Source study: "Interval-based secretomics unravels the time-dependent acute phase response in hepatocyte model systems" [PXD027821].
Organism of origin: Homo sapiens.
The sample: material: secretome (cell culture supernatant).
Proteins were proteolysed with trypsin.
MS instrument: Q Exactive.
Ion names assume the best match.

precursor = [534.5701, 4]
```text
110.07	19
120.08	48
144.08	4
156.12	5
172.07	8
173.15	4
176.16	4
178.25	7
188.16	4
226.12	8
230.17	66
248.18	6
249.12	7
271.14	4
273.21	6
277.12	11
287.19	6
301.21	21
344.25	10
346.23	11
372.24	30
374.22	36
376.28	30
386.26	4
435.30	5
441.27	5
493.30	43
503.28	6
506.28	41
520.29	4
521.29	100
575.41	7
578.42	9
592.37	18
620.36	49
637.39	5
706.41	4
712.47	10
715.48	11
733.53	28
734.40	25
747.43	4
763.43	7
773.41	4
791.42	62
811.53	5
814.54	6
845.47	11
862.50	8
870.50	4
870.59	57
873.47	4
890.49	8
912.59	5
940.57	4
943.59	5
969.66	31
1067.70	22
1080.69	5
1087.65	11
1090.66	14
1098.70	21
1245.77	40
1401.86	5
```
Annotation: 376.28 [y1 +K(+229.16)], 733.53 [y2 +K(+229.16)], 870.59 [y3 +H], 969.66 [y4 +V], 1098.70 [y5 +E], 1245.77 [y6 +F], 1401.86 [y8 +GV], 441.27 [y11++++ +FVN], 287.19 [b1 +(+229.16)-G], 374.22 [b2 +S], 521.29 [b3 +F], 620.36 [b4 +V], 734.40 [b5 +N], 791.42 [b6 +G], 890.49 [b7 +V], 1080.69 [y5-H2O], 503.28 [b3-H2O], 773.41 [b6-H2O], 873.47 [b7-NH3], 346.23 [a2], 493.30 [a3], 592.37 [a4], 706.41 [a5], 763.43 [a6], 862.50 [a7], 144.08 [internal-NG-CO], 172.07 [internal-NG], 249.12 [internal-FE-CO], 271.14 [internal-VNG], 277.12 [internal-FE], 110.07 [immonium H], 120.08 [immonium F], 230.17 [intact tag]
Sequence: (+229.16)-GSFVNGVFEVHK(+229.16)K(+229.16) [99%]
Modifications: a TMT 6/10/11-plex tag on the N-terminus, a TMT 6/10/11-plex tag on K12 and a TMT 6/10/11-plex tag on K13; Monoisotopic mass: 2134.2507 Da; Precursor error: +0.3 ppm; Cleavages seen: 12 of 12; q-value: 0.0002; Protein match: Gamma-interferon-inducible protein 16 (IFI16, Q16666); Species: Homo sapiens; Residues the ladder does not order: none